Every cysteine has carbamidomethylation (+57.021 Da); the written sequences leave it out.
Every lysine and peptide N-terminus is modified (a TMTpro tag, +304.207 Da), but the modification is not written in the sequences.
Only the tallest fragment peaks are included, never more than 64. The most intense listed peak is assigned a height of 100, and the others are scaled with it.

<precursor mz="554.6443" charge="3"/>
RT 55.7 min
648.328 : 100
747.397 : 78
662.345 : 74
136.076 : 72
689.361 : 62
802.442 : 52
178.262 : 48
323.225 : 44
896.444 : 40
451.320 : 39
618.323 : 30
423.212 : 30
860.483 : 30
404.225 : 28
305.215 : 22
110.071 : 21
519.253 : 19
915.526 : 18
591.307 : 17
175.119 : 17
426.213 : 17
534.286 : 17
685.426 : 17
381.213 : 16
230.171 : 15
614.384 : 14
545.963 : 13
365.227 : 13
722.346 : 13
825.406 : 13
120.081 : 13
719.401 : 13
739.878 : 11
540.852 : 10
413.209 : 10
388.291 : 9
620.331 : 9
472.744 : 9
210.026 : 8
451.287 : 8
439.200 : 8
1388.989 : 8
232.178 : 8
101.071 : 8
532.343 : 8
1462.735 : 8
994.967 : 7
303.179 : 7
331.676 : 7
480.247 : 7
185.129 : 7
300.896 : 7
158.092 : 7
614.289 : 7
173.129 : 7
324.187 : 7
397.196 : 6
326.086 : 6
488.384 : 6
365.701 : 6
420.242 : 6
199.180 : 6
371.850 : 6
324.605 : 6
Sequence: GDGNVLIAVDTAGR
Match confidence: 0.98
Molecular formula: C64[13C]7H121N19[15N]2O24; Backbone bonds with an ion: 10 of 13; Source protein: Cleavage and polyadenylation specificity factor subunit 2 (Cpsf2, O35218); Taxon: Mus musculus; Residues the ladder does not order: G1-G3, A12-G13
Ion assignments: 158.092 -> y1-NH3, 175.119 -> y1, 303.179 -> y3, 305.215 -> whole tag, 404.225 -> y4, 519.253 -> y5, 534.286 -> b3, 618.323 -> y6, 620.331 -> a4, 648.328 -> b4, 689.361 -> y7, 719.401 -> a5, 747.397 -> b5, 802.442 -> y8, 860.483 -> b6, 915.526 -> y9

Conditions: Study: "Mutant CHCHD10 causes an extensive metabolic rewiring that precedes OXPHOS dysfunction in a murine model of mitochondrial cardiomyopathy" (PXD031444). Organism: Mus musculus. Sample details: material: heart. The peptides come from proteins digested with trypsin. MS instrument: Orbitrap Fusion Lumos | fragmentation: HCD.